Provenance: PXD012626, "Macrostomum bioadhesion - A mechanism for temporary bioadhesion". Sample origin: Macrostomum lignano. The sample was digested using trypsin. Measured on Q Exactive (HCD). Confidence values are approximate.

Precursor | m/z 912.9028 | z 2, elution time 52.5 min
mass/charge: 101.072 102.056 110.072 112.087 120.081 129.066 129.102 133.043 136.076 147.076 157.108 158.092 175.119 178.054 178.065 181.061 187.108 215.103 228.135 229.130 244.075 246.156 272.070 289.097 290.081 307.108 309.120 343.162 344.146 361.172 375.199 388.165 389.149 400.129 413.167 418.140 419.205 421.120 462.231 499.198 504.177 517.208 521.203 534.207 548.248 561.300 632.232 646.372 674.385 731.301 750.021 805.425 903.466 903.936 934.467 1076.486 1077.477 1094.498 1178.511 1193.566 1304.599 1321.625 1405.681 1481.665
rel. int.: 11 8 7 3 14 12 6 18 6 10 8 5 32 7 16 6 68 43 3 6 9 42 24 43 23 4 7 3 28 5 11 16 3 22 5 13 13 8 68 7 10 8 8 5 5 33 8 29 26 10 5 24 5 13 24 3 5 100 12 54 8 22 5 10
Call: DVEC(cam)QVC(cam)EMLVSEAR (confidence 99%)
Error: +3.2 ppm
Intensity explained: 80%
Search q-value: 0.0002
Precursor neutral mass: 1823.791 Da
Interpreted peaks: 101.07 is imm(Q), 102.06 is imm(E), 112.09 is imm(R-NH3), 133.04 is imm(C(cam)), 157.11 is y1-H2O, 158.09 is y1-NH3, 175.12 is y1, 187.11 is a2, 215.10 is b2, 228.14 is internal-QV, 229.13 is y2-NH3, 246.16 is y2, 272.07 is internal-EC(cam)-H2O, 289.10 is internal-C(cam)Q, 290.08 is internal-EC(cam), 344.15 is b3, 375.20 is y3, 388.17 is internal-C(cam)QV, 389.15 is internal-VEC(cam), 400.13 is internal-EC(cam)Q-H2O, 418.14 is internal-EC(cam)Q, 421.12 is internal-C(cam)EM, 462.23 is y4, 504.18 is b4, 517.21 is internal-VEC(cam)Q, 534.21 is internal-C(cam)EML, 561.30 is y5, 632.23 is b5, 674.39 is y6, 731.30 is b6, 805.43 is y7, 934.47 is y8, 1076.49 is y9-H2O, 1077.48 is y9-NH3, 1094.50 is y9, 1193.57 is y10, 1304.60 is y11-NH3, 1321.63 is y11, 1481.67 is y12